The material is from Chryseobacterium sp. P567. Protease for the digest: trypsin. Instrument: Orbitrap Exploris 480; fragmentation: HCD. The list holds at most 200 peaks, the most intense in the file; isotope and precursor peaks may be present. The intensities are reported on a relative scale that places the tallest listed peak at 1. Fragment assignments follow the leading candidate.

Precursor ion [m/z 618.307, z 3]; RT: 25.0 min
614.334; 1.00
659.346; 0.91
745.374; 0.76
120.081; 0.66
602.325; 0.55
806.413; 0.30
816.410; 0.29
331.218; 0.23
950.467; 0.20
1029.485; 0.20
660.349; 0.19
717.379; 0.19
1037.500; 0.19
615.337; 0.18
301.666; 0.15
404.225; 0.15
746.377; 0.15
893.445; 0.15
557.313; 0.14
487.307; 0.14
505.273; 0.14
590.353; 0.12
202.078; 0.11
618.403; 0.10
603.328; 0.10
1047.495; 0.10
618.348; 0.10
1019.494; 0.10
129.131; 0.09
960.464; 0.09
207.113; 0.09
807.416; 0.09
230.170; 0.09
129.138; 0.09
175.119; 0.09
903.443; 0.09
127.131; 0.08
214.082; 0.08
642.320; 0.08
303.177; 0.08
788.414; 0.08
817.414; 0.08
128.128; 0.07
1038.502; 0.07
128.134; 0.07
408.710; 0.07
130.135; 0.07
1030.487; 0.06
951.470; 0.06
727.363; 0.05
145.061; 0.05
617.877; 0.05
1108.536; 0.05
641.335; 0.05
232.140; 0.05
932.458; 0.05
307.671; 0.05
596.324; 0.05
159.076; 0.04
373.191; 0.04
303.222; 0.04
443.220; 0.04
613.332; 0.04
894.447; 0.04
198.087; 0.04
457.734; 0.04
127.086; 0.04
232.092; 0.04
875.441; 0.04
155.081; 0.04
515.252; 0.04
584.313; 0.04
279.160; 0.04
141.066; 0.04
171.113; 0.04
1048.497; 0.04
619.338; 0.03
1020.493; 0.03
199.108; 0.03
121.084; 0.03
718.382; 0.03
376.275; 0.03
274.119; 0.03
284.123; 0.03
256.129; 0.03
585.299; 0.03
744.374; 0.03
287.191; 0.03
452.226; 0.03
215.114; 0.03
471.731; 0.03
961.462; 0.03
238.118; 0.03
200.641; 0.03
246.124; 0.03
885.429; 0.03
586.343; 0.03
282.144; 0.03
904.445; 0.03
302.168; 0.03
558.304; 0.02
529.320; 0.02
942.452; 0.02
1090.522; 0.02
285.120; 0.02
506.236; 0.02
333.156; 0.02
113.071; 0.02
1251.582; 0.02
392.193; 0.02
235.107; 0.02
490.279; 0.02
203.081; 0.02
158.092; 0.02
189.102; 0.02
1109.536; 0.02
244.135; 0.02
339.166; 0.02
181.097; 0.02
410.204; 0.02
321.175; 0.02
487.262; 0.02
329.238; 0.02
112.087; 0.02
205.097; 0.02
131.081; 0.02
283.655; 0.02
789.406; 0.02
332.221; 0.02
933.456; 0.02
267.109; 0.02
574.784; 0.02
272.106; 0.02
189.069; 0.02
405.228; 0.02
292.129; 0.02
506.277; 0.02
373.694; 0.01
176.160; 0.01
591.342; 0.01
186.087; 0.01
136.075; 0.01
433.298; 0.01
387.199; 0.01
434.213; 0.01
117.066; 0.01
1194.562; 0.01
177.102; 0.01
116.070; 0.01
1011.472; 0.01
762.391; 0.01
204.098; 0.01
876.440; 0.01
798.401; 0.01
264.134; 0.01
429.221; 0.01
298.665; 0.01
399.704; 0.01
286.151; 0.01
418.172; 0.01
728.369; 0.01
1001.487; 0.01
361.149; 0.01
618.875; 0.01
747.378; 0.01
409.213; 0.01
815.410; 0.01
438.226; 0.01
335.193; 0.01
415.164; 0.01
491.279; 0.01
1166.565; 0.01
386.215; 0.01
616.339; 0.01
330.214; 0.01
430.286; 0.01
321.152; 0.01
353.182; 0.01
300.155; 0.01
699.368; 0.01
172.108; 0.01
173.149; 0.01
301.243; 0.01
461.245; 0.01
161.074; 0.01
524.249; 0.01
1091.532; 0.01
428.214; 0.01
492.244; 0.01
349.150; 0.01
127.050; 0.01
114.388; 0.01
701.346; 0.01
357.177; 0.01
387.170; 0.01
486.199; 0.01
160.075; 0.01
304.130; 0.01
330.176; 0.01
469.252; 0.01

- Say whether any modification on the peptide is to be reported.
  Yes, the peptide carries a TMT 6/10/11-plex tag on the N-terminus.

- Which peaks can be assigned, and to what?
  y1 +R = 175.119, y2 +G = 232.140, y3 +A = 303.177, y4 +T = 404.225, y5 +T = 505.273, y6 +P = 602.325, y6²⁺ = 301.666, y7 +G = 659.346, y7²⁺ = 330.176, y8 +F = 806.413, y9 +S = 893.445, y10 +G = 950.467, y11 +S = 1037.500, y12 +A = 1108.536, b1 +(+229.16)-T = 331.218, b3 +PE = 557.313, b4 +G = 614.334, b5 +M = 745.374, b6 +A = 816.410, b7 +S = 903.443, b8 +G = 960.464, b9 +S = 1047.495, b10 +F = 1194.562, b11 +G = 1251.582, y1-NH3 = 158.092, y2-NH3 = 215.114, y3-NH3 = 286.151, y4-H2O = 386.215, y4-NH3 = 387.199, y5-H2O = 487.262, y5-H2O²⁺ = 244.135, y6-H2O = 584.313, y6-NH3 = 585.299, y7-H2O = 641.335, y7-NH3 = 642.320, y7-H2O²⁺ = 321.175, y9-H2O = 875.441, y9-H2O²⁺ = 438.226, y10-H2O = 932.458, y11-H2O = 1019.494, y12-H2O = 1090.522, b4-H2O = 596.324, b5-H2O = 727.363, b6-H2O = 798.401, b7-H2O = 885.429, b8-H2O = 942.452, b9-H2O = 1029.485, a1 = 303.222, a3 = 529.320, a4 = 586.343, a5 = 717.379, a6 = 788.414, a10 = 1166.565, int SG-CO = 117.066, int SG-H2O = 127.050, int GP-CO = 127.086, int AS-CO = 131.081, int AS-H2O = 141.066, int SG = 145.061, int GP = 155.081, int AS = 159.076, int GM-CO = 161.074, int PT-CO = 171.113, int FG-CO = 177.102, int PT-H2O = 181.097, int GM = 189.069, int PT = 199.108, int FG = 205.097, int SF-CO = 207.113, int SGS-H2O = 214.082, int SGS = 232.092, int SF = 235.107, int GPT-H2O = 238.118, int GPT = 256.129, int GSF-H2O = 274.119, int PTT-H2O = 282.144, int PEG = 284.123, int GSF = 292.129, int PTT = 300.155, int GSFG = 349.150, int GPTT = 357.177, int PEGM = 415.164, int PTTAG = 428.214, int PEGMA = 486.199, imm R-NH3 = 112.087, imm F = 120.081, tag ion = 230.170, reporter ion = 127.131, reporter ion = 128.128, reporter ion = 128.134, reporter ion = 129.131, reporter ion = 129.138, reporter ion = 130.135, imm F 13C = 121.084, y6²⁺ 13C = 302.168, b1 13C = 332.221, y4 13C = 405.228, y5 13C = 506.277, y6 13C = 603.328, b4 13C = 615.337, b4 13C2 = 616.339, y7 13C = 660.349, a5 13C = 718.382, b5-H2O 13C = 728.369, b5 13C = 746.377, b5 13C2 = 747.378, y8 13C = 807.416, b6 13C = 817.414, y9-H2O 13C = 876.440, y9 13C = 894.447, b7 13C = 904.445, y10-H2O 13C = 933.456, y10 13C = 951.470, b8 13C = 961.462, y11-H2O 13C = 1020.493, b9-H2O 13C = 1030.487, y11 13C = 1038.502, b9 13C = 1048.497, y12-H2O 13C = 1091.532, y12 13C = 1109.536

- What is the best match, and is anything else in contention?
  {"(+229.16)-TPEGMASGSFGPTTAGR": "99%"}

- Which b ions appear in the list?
  b1, b3, b4, b5, b6, b7, b8, b9, b10 and b11.